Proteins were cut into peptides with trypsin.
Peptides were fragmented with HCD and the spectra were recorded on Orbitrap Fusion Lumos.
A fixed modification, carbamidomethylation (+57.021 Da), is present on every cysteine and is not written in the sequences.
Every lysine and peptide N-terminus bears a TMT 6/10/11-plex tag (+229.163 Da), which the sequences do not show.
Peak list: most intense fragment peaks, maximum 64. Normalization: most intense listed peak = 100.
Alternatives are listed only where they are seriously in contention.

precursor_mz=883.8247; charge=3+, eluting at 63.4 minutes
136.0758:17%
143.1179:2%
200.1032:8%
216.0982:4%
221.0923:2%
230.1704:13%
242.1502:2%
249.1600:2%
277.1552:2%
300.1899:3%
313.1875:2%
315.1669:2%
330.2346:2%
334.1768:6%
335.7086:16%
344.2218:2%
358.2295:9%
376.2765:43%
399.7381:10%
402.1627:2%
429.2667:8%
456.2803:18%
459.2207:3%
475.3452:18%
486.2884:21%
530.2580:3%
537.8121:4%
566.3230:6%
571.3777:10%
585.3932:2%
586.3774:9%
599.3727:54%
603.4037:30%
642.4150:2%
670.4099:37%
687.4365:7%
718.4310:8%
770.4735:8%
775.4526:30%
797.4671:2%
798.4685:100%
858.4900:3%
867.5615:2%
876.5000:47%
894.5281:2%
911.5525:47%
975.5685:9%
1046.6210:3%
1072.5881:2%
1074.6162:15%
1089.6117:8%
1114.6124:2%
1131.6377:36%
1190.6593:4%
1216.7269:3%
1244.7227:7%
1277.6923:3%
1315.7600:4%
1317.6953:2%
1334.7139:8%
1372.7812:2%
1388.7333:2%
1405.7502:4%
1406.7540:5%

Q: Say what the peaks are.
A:
136.0758 imm(Y)
200.1032 internal AQ
216.0982 internal TN
221.0923 internal YG
230.1704 tag ion
242.1502 internal QL
249.1600 internal LY-CO
277.1552 internal LY
313.1875 internal IAQ
315.1669 internal TNV
330.2346 a1
334.1768 internal LYG
358.2295 b1
376.2765 y1
402.1627 internal TGDQ
429.2667 b2
475.3452 y2
486.2884 b3
571.3777 a4
585.3932 y3-H2O
586.3774 y3-NH3
599.3727 b4
603.4037 y3
642.4150 a5
670.4099 b5
718.4310 y4
770.4735 a6
775.4526 y5
798.4685 b6
858.4900 y6-H2O
876.5000 y6
894.5281 b7-NH3
911.5525 b7
975.5685 y7
1046.6210 a8
1072.5881 y8-NH3
1074.6162 b8
1089.6117 y8
1114.6124 b9-NH3
1131.6377 b9
1190.6593 y9
1216.7269 a10
1244.7227 b10
1277.6923 y10
1315.7600 b11
1317.6953 y11-NH3
1334.7139 y11
1372.7812 b12
1388.7333 y12-NH3
1405.7502 y12
1406.7540 y12 13C

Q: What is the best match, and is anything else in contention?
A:
#1 QAGIAQLYGIAGSTNVTGDQVK (99%)

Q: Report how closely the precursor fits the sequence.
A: We calculate m/z 883.8253, so the error is -0.6 ppm.

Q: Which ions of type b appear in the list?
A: b1, b2, b3, b4, b5, b6, b7, b8, b9, b10, b11 and b12.

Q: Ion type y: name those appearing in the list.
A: y1, y2, y3, y4, y5, y6, y7, y8, y9, y10, y11 and y12.